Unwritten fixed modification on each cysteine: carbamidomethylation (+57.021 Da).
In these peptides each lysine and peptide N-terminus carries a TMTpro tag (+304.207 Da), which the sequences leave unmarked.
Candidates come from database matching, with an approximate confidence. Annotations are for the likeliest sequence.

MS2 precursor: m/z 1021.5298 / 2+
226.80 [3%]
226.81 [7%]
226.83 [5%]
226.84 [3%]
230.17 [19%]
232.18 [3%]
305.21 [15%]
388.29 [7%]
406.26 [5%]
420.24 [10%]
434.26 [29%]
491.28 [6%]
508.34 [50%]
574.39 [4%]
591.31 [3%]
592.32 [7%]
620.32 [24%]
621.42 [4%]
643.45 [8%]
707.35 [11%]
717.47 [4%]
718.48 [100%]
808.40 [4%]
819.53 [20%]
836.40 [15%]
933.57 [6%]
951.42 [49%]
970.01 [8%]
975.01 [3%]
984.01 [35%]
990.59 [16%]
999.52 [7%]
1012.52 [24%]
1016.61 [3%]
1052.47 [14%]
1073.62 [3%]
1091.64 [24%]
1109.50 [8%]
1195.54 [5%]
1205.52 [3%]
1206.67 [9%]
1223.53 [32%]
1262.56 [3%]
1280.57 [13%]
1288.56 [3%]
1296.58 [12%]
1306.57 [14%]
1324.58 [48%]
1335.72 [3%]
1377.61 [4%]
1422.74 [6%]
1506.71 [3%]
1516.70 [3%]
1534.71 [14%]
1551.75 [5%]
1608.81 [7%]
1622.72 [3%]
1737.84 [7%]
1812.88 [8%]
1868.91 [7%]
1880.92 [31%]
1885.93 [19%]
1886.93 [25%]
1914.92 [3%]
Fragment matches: 508.34 (y2), 621.42 (y3), 718.48 (y4), 819.53 (y5), 933.57 (y6), 990.59 (y7), 1091.64 (y8), 1206.67 (y9), 1335.72 (y10), 1422.74 (y11), 1608.81 (y13), 434.26 (b1), 491.28 (b2), 620.32 (b3), 707.35 (b4), 836.40 (b5), 951.42 (b6), 1052.47 (b7), 1109.50 (b8), 1223.53 (b9), 1324.58 (b10), 1534.71 (b12), 984.01 (b13++), 1073.62 (y8-H2O), 1205.52 (b9-H2O), 1306.57 (b10-H2O), 1516.70 (b12-H2O), 975.01 (b13-H2O++), 406.26 (a1), 592.32 (a3), 808.40 (a5), 1195.54 (a9), 1296.58 (a10), 1012.52 (p-H2O++), 643.45 (internal PIK), 305.21 (cleaved tag)
Putative IDs: {"EGESEDTGNTPIKG": "99%"}
Formula: C73[13C]14H142N18[15N]4O33 | Explained intensity: 75% | Backbone bonds with an ion: 13 of 13 | From protein: Uncharacterized protein (Bd2915, Q6MJ68) | Organism: Bdellovibrio bacteriovorus | Precursor neutral mass: 2041.045 Da | Order not fixed by the main ion series: none

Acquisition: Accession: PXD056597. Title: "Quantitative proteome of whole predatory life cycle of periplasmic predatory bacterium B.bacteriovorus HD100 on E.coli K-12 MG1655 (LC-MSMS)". The sample originates from Bdellovibrio bacteriovorus HD100. Experimental condition: strain: HD100 and K-12 MG1655; material: cell pellet; genotype: wild type; medium: Ca/HEPES buffer. Peptides were produced with trypsin as the protease. Mass spectrometer used: Orbitrap Fusion Lumos.